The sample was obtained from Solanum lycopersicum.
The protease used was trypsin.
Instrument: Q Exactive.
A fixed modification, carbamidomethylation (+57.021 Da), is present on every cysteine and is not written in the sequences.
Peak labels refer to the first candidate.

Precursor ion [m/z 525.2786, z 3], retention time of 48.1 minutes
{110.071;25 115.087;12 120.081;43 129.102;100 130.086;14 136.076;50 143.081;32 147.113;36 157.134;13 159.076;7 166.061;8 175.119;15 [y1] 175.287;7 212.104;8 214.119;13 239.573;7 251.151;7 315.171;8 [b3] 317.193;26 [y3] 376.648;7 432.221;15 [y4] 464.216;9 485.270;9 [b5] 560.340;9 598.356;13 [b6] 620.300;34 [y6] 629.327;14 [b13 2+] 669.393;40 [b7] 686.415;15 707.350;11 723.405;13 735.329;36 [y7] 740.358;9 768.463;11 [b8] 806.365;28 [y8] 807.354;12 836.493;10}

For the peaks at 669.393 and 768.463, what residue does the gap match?
The residue mass of valine (V) is 99.068, which matches the gap of 99.070.

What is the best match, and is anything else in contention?
- KADIGIAVADSTDAAR, probability 99%